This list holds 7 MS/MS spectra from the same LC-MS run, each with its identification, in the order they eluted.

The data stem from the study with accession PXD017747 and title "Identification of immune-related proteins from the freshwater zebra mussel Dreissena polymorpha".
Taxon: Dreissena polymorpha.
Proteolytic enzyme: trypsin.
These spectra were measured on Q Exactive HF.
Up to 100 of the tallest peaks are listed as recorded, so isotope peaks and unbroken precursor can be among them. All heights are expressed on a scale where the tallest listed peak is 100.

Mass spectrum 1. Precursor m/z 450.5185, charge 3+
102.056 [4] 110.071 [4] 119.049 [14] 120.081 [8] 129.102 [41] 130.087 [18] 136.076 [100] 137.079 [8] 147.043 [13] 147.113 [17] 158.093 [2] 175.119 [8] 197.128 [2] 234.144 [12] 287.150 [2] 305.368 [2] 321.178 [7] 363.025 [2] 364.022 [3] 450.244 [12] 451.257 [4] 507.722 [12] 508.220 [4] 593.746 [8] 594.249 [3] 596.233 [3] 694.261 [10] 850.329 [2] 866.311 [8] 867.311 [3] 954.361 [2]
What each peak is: 136.076 [imm(Y)]; 129.102 [y1-H2O]; 130.087 [y1-NH3]; 147.113 [y1]; 234.144 [y2]; 507.722 [y8++]; 593.746 [y10++]; 120.081 [imm(F)]; 137.079 [imm(Y) isotope]; 321.178 [y3]; 508.220 [y8++ isotope]; 596.233 [y5]; 594.249 [y10++ isotope]; 850.329 [y7-NH3]
Hits: {"YGDFRDC(cam)DSSK": "very strong, 99%"}
Modified residues: carbamidomethylation on C7; Elemental formula: C55H80N16O22S; Calculated mass: 1348.5354 Da; Intensity explained: 72%; Species: Dreissena polymorpha; Residues whose order the peaks leave open: G2-D3, F4-D6, C7-D8

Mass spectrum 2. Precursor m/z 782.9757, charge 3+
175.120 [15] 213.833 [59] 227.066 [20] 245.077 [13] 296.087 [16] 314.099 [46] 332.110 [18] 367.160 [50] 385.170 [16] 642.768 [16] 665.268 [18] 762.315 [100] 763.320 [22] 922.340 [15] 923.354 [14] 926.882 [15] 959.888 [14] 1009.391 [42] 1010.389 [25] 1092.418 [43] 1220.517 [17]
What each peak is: 762.315 [y6]; 314.099 [b3-H2O]; 1092.418 [y9-CH4SO]; 1009.391 [y8]; 1010.389 [y8 isotope]; 763.320 [y6 isotope]; 227.066 [b2-H2O]; 332.110 [b3]; 665.268 [y5]; 1220.517 [y10-CH4SO]; 642.768 [y10++]; 175.120 [y1]; 922.340 [y7]; 245.077 [b2]
Hits: {"EDSVDSEDSVKM(ox)SC(cam)PSC(cam)QDR": "strong, 90%"}
Modified residues: oxidation on M12, carbamidomethylation on C14 and carbamidomethylation on C17; Elemental formula: C88H143N27O42S3; Calculated mass: 2345.9046 Da; Intensity explained: 69%; Species: Dreissena polymorpha; Residues whose order the peaks leave open: E1-D2, V4-V10, K11-M12, S16-D19

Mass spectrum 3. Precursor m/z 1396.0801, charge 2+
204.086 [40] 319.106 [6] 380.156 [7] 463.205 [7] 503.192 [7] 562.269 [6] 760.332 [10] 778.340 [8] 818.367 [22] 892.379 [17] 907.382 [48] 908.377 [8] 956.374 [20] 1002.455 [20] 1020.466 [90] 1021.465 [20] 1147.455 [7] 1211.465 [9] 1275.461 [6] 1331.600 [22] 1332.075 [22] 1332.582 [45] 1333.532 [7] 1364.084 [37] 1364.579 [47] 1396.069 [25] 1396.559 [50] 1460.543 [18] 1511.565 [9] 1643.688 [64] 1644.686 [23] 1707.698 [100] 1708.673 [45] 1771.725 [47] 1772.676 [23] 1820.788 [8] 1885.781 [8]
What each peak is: 1707.698 [y15-CH4SO]; 1020.466 [b9]; 1396.559 [parent++ isotope]; 907.382 [b8]; 1364.579 [parent-CH4SO++ isotope]; 1364.084 [parent-CH4SO++]; 1396.069 [parent++]; 1331.600 [b12]; 1021.465 [b9 isotope]; 956.374 [y7]; 1002.455 [b9-H2O]; 1460.543 [y12]; 892.379 [y7-CH4SO]; 760.332 [b7-H2O]; 1511.565 [y13-CH4SO]; 1211.465 [y10-CH4SO]; 778.340 [b7]; 908.377 [b8 isotope]; 503.192 [b5-H2O]; 463.205 [y3]; 1275.461 [y10]; 562.269 [y4]; 319.106 [internal-TC(cam)G]
Hits: {"TTC(cam)GTKEEIPVDNAGM(ox)DC(cam)SM(ox)VQC(cam)R": "strong, 90%"}
Modified residues: carbamidomethylation on C3, oxidation on M16, carbamidomethylation on C18, oxidation on M20 and carbamidomethylation on C23; Elemental formula: C107H179N33O44S5; Calculated mass: 2790.1387 Da; Intensity explained: 62%; Species: Dreissena polymorpha; Residues whose order the peaks leave open: T1-E7, P10-D12, N13-A14, G15-D17, C18-M20, Q22-R24

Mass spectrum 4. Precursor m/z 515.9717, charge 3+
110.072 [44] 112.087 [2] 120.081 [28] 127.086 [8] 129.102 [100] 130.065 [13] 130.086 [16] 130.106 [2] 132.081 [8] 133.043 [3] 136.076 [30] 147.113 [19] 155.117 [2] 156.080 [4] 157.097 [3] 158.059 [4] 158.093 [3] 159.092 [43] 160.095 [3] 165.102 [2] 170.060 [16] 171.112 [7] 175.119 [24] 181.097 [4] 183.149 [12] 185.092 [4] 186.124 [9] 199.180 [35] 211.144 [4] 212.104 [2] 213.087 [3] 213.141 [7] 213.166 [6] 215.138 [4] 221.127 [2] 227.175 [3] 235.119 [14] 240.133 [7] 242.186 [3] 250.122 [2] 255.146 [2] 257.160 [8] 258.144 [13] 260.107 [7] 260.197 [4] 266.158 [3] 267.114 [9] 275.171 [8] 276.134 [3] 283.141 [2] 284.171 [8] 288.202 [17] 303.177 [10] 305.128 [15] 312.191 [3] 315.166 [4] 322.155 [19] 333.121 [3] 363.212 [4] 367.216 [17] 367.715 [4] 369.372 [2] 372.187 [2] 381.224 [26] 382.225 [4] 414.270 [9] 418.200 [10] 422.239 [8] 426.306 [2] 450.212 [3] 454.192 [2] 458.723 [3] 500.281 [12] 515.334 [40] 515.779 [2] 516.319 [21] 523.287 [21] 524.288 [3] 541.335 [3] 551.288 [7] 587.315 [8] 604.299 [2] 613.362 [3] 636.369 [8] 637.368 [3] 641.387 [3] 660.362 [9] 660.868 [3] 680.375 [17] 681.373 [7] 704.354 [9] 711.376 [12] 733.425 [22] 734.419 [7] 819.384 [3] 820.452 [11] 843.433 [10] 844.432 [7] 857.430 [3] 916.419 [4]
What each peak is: 129.102 [y1-H2O]; 199.180 [a2]; 120.081 [imm(F)]; 733.425 [y6]; 523.287 [y4]; 147.113 [y1]; 367.216 [y6++]; 130.086 [y1-NH3]; 258.144 [y2-NH3]; 820.452 [y7]; 660.362 [y12++]; 422.239 [y3]; 587.315 [y11-H2O++]; 275.171 [y2]; 636.369 [y5]; 257.160 [y2-H2O]; 315.166 [internal-KAD]; 367.715 [y6++ isotope]; 312.191 [internal-PIT]; 660.868 [y12++ isotope]; 541.335 [b5]; 524.288 [y4 isotope]; 227.175 [b2]; 637.368 [y5 isotope]; 372.187 [internal-KADG]; 426.306 [b4]; 130.106 [y1-H2O isotope]
Hits: {"LLKADGKSPITFQK": "very strong, 99%"}
Modified residues: none; Elemental formula: C71H120N18O20; Calculated mass: 1544.8926 Da; Intensity explained: 36%; Species: Dreissena polymorpha; Residues whose order the peaks leave open: K3-A4, G6-K7

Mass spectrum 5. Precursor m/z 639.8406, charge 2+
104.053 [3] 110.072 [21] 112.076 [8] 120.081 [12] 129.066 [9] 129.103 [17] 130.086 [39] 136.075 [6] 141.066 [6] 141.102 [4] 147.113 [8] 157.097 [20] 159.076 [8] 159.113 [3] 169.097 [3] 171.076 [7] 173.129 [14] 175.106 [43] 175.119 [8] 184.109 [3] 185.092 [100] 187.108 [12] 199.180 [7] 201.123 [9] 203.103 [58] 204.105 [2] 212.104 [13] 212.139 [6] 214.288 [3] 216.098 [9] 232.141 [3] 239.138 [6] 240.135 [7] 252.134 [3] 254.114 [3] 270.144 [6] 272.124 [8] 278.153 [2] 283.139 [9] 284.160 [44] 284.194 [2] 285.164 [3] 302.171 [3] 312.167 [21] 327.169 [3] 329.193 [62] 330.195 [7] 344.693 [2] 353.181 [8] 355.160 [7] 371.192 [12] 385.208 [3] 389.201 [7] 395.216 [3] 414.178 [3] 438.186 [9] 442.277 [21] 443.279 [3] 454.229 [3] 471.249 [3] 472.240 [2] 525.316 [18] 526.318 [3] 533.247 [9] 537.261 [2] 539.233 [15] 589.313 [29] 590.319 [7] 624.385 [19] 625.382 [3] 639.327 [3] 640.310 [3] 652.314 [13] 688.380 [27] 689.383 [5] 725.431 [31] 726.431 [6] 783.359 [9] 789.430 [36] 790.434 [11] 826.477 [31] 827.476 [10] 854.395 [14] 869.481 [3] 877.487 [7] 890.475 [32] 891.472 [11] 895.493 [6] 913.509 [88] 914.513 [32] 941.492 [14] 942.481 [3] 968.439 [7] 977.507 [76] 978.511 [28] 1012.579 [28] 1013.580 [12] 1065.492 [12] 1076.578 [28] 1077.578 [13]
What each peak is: 185.092 [b2-H2O]; 913.509 [y9-CH4SO]; 977.507 [y9]; 329.193 [y3]; 203.103 [b2]; 284.160 [b3-H2O]; 175.106 [a2]; 789.430 [y7]; 914.513 [y9-CH4SO isotope]; 890.475 [y8]; 826.477 [y8-CH4SO]; 725.431 [y7-CH4SO]; 589.313 [y5]; 1076.578 [y10]; 978.511 [y9 isotope]; 1012.579 [y10-CH4SO]; 688.380 [y6]; 442.277 [y4]; 312.167 [y3-NH3]; 624.385 [y6-CH4SO]; 525.316 [y5-CH4SO]; 173.129 [internal-TV-CO]; 1077.578 [y10 isotope]; 1013.580 [y10-CH4SO isotope]; 187.108 [internal-VS]; 371.192 [b4-H2O]; 790.434 [y7 isotope]; 891.472 [y8 isotope]; 827.476 [y8-CH4SO isotope]; 201.123 [internal-TV]; 175.119 [y1]; 330.195 [y3 isotope]; 590.319 [y5 isotope]; 389.201 [b4]; 726.431 [y7-CH4SO isotope]; 689.383 [y6 isotope]; 104.053 [imm(M)]; 395.216 [y7++]; 232.141 [y2]; 159.113 [internal-VS-CO]; 443.279 [y4 isotope]; 169.097 [internal-VS-H2O]; 526.318 [y5-CH4SO isotope]; 285.164 [b3-H2O isotope]; 302.171 [b3]; 204.105 [b2 isotope]; 472.240 [b5-H2O]; 344.693 [y6++]
Hits: {"TTVSTTVM(ox)IPGR": "very strong, 99%"}
Modified residues: oxidation on M8; Elemental formula: C53H95N15O19S; Calculated mass: 1277.6649 Da; Intensity explained: 71%; Species: Dreissena polymorpha; Residues whose order the peaks leave open: none
Another precursor seems to contribute: TNPNAMLTC(cam)MK (2+, m/z 640.79): 147.113 [y1]; 216.098 [b2]; 278.153 [y2]; 438.186 [y3]; 539.233 [y4]; 652.314 [y5]; 783.359 [y6]; 854.395 [y7]; 968.439 [y8]; 1065.492 [y9]

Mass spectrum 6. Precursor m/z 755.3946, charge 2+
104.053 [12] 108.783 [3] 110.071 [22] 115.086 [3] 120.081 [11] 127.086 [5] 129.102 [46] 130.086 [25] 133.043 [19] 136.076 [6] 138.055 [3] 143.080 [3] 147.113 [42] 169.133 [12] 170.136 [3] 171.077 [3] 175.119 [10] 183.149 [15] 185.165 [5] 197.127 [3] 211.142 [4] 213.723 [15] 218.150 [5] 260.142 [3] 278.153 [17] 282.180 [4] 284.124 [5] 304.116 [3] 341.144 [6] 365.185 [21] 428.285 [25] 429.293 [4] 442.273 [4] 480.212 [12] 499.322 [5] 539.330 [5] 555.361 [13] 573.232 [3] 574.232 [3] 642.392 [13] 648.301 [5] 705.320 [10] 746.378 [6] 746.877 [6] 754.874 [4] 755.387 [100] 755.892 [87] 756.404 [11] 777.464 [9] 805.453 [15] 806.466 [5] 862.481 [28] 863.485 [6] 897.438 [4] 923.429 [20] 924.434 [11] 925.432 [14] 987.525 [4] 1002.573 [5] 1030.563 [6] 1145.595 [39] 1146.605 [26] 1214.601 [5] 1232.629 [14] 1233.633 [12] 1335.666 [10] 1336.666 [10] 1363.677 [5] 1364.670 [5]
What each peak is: 755.387 [parent++]; 755.892 [parent++ isotope]; 129.102 [y1-H2O]; 147.113 [y1]; 1145.595 [b11]; 862.481 [b8]; 1146.605 [b11 isotope]; 130.086 [y1-NH3]; 365.185 [y3]; 278.153 [y2]; 805.453 [b7]; 1232.629 [b12]; 642.392 [b6]; 555.361 [b5]; 104.053 [imm(M)]; 1233.633 [b12 isotope]; 480.212 [y4]; 1336.666 [y13-H2O isotope]; 1335.666 [y13-H2O]; 705.320 [y7]; 777.464 [a7]; 1030.563 [b10]; 341.144 [internal-GPAD]; 136.076 [imm(Y)]; 746.877 [parent-NH3++]; 746.378 [parent-H2O++]; 863.485 [b8 isotope]; 1002.573 [a10]; 284.124 [internal-PAD]; 1363.677 [b13]; 648.301 [y6]; 1214.601 [b12-H2O]; 1364.670 [b13 isotope]; 442.273 [b4]; 260.142 [y2-H2O]
Hits: {"RATLLSYGPADSMK": "strong, 90%"}
Modified residues: none; Elemental formula: C65H108N18O21S; Calculated mass: 1508.7657 Da; Intensity explained: 70%; Species: Dreissena polymorpha; Residues whose order the peaks leave open: R1-L4, P9-A10

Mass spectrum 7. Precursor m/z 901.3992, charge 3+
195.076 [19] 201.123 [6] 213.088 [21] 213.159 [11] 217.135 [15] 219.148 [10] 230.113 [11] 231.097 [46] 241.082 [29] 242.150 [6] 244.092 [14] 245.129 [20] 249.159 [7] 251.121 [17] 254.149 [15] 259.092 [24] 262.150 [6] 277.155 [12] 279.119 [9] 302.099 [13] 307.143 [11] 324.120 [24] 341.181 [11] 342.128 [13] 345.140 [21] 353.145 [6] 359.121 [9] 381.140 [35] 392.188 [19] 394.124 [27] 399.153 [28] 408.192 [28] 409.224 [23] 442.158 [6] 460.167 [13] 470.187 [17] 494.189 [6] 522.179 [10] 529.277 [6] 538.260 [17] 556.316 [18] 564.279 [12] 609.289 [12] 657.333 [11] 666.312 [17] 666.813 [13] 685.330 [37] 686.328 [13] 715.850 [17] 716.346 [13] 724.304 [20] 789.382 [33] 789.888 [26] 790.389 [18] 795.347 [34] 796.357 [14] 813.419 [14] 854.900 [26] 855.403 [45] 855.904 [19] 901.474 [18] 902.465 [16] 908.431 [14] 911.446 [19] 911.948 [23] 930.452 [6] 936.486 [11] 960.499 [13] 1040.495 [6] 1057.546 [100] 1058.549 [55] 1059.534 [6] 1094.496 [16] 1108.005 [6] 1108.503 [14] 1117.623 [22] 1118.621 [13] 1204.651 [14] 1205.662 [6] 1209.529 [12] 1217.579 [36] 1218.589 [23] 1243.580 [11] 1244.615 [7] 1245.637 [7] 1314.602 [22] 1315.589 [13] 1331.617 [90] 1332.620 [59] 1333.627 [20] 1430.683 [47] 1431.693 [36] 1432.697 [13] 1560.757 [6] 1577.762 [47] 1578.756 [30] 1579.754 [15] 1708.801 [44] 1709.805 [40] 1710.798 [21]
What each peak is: 1057.546 [y8]; 1331.617 [y10]; 1332.620 [y10 isotope]; 1058.549 [y8 isotope]; 1577.762 [y12]; 1430.683 [y11]; 231.097 [a2]; 855.403 [y13++ isotope]; 1708.801 [y13]; 1709.805 [y13 isotope]; 685.330 [y5]; 1431.693 [y11 isotope]; 1217.579 [y9]; 789.382 [y12++]; 1578.756 [y12 isotope]; 241.082 [b2-H2O]; 399.153 [b4-H2O]; 394.124 [internal-DDY]; 789.888 [y12++ isotope]; 854.900 [y13++]; 259.092 [b2]; 911.948 [y14++ isotope]; 409.224 [y3]; 1218.589 [y9 isotope]; 1314.602 [y10-NH3]; 345.140 [internal-TGAD]; 1710.798 [y13 2nd isotope]; 245.129 [internal-IM]; 1333.627 [y10 2nd isotope]; 392.188 [y3-NH3]; 911.446 [y14++]; 855.904 [y13++ 2nd isotope]; 790.389 [y12++ 2nd isotope]; 251.121 [internal-MF-CO]; 666.312 [y10++]; 715.850 [y11++]; 538.260 [y4]; 470.187 [b5-H2O]; 217.135 [internal-IM-CO]; 1579.754 [y12 2nd isotope]; 813.419 [y6]; 1108.503 [y17++ isotope]; 244.092 [internal-GAD]; 666.813 [y10++ isotope]; 716.346 [y11++ isotope]; 302.099 [internal-ADD]; 1432.697 [y11 2nd isotope]; 342.128 [b3-H2O]; 686.328 [y5 isotope]; 960.499 [y7]; 277.155 [internal-YI]; 609.289 [y9++]; 230.113 [internal-TGA]; 359.121 [internal-GADD]; 279.119 [internal-MF]; 249.159 [internal-YI-CO]; 529.277 [y8++]; 262.150 [y2]; 1108.005 [y17++]
Hits: {"EETGADDYIMFVNC(cam)PFKFEFSR": "very strong, 99%"}
Modified residues: carbamidomethylation on C14; Elemental formula: C122H172N28O38S2; Calculated mass: 2701.1829 Da; Intensity explained: 73%; Species: Dreissena polymorpha; Residues whose order the peaks leave open: T3-A5, D6-Y8, S21-R22